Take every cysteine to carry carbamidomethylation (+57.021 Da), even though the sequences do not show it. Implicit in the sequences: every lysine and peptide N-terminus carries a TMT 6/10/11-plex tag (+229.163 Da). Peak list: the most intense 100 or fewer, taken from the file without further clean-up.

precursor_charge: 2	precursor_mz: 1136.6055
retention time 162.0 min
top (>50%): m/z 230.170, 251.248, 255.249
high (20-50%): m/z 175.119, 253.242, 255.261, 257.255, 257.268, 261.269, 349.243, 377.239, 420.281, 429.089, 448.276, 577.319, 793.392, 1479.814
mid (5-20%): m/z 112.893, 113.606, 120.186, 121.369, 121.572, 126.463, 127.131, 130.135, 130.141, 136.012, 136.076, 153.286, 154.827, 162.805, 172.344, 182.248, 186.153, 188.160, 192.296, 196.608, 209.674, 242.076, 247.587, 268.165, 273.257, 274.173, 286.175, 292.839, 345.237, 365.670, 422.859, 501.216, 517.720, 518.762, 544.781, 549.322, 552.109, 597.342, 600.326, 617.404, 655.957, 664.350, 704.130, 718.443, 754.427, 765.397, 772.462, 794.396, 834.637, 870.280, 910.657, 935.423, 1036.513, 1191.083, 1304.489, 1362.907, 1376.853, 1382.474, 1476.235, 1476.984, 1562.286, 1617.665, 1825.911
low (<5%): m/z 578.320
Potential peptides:
1. FAESEVGSYSTIALTALQR | 90%
Molecular formula: C98[13C]4H163N24[15N]O33
Error: +0.7 ppm
Matched intensity: 39%
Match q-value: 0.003
From protein: Microsomal triglyceride transfer protein (A0A3Q2CVG4)
Taxon: Cyprinodon variegatus
Marked peaks: reporter ion at 127.131; reporter ion at 130.135; reporter ion at 130.141; immonium Y at 136.076; y1 at 175.119; cleaved tag at 230.170; internal-TIA-H2O at 268.165; internal-TIA at 286.175; a1 at 349.243; b1 at 377.239; a2 at 420.281; b2 at 448.276; a3 at 549.322; b3 at 577.319; b3 isotope at 578.320; b4 at 664.350; a5 at 765.397; y7 at 772.462; b5 at 793.392; b5 isotope at 794.396; b8 at 1036.513; y14 at 1479.814

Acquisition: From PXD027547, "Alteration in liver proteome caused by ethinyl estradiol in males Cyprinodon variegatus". The sample was taken from Cyprinodon variegatus. The sample: run type: fraction series; material: liver; sex: male; TMT mix: 5 ethinyl estradiol 100 ng/L pools and 5 solvent control (DMSO) pools; time: 7 days exposure. Enzyme: trypsin. The mass spectrometer was LTQ Orbitrap Elite.